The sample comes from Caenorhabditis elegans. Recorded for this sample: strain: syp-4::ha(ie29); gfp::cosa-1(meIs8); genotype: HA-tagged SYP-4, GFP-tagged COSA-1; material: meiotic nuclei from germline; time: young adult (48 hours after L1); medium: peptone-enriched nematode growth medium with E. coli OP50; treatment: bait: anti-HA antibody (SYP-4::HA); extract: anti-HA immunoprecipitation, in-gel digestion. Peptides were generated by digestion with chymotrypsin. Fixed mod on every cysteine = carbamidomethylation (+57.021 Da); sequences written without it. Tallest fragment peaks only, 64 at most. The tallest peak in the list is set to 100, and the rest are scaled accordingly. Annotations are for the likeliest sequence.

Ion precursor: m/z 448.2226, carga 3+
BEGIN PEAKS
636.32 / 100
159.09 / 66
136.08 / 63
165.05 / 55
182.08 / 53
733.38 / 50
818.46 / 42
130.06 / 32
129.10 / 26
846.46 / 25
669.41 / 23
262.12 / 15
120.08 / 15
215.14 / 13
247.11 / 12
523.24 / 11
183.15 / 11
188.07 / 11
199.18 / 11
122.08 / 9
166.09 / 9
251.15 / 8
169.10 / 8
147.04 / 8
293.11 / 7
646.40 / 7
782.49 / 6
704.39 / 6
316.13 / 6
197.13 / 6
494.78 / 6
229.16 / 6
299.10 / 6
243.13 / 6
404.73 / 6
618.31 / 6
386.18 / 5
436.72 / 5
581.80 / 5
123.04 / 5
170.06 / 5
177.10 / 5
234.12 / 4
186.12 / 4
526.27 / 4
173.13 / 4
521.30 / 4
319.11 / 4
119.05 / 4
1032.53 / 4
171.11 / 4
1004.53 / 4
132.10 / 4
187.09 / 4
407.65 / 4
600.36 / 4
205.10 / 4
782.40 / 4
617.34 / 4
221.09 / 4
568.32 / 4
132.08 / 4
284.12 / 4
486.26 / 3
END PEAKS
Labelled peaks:
imm(Y): 136.08
imm(W): 159.09
y(1)+: 182.08
b(2)+: 251.15
y(2)-H2O+: 293.11
internal WE: 316.13
internal RND: 386.18
b(4)+: 521.30
internal HRND: 523.24
internal PIWE: 526.27
b(5)-H2O+: 618.31
b(5)+: 636.32
b(6)+: 733.38
a(7)+: 818.46
b(7)+: 846.46
b(8)+: 1032.53
Likeliest peptide: LHRNDPIWEY
Conf.: 99%
PTMs: none
Formula: C62H87N17O17
Precursor error: -0.5 ppm
Intensity explained: 53%
Cleavages seen: 7 of 9
From protein: Uncharacterized protein B0035.15 (B0035.15, Q17439)
Taxon: Caenorhabditis elegans